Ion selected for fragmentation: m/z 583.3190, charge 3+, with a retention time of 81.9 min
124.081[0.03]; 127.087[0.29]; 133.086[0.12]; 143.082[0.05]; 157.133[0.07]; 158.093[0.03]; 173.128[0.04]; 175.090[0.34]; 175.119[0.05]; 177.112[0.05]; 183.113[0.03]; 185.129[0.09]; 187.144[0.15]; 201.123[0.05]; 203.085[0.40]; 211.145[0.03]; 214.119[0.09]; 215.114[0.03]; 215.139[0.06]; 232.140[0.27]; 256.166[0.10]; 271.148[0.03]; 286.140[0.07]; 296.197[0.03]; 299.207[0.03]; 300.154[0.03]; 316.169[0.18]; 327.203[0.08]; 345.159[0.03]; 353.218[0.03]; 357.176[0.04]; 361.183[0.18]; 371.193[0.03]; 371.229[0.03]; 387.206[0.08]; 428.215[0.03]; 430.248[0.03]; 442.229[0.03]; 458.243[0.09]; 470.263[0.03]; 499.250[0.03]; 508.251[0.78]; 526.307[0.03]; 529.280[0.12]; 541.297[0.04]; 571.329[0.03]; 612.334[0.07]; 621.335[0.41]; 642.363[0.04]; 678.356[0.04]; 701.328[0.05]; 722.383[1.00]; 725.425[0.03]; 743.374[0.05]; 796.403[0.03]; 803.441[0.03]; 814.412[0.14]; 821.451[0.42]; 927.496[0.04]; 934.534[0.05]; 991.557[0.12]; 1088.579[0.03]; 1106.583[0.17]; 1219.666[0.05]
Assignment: AMLAAALDGLVTLFEGR
Confidence: 99%
Competing matches: none
Calculated mass: 1746.9338 Da
Intensity explained: 84%
Bond coverage: 15 of 16
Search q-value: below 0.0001
From protein: Ribonuclease VapC (stbB2, Q0K3B6)
Location: 57-73
Precursor neutral mass: 1746.935 Da
What each peak is:
- y6, 722.38
- y4, 508.25
- y7, 821.45
- y5, 621.34
- b2, 203.09
- a2, 175.09
- y2, 232.14
- b3, 316.17
- y3, 361.18
- y10, 1106.58
- int. TL-CO, 187.14
- b9, 814.41
- y9, 991.56
- b6, 529.28
- int. LAA, 256.17
- int. LA, 185.13
- b5, 458.24
- int. AAA, 214.12
- int. LAAA, 327.20
- b4, 387.21
- int. LDG, 286.14
- int. LA-CO, 157.13
- int. TL, 215.14
- y1, 175.12
- int. AA, 143.08
- y11, 1219.67
- y8, 934.53
- int. VT, 201.12
- b7, 642.36
- b10, 927.50
- int. ALDG, 357.18
- int. VT-CO, 173.13
- a5, 430.25
- int. VT-H2O, 183.11
- y10-H2O, 1088.58
- y7-H2O, 803.44
- int. ALD, 300.15
- y1-NH3, 158.09
- int. AALD, 371.19
- y2-NH3, 215.11
- b9-H2O, 796.40
- int. GLVT, 371.23

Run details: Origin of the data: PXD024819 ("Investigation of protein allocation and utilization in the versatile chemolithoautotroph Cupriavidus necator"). Source organism: Cupriavidus necator H16. The proteins were cleaved with trypsin. Precursors were fragmented using HCD; instrument: Q Exactive HF.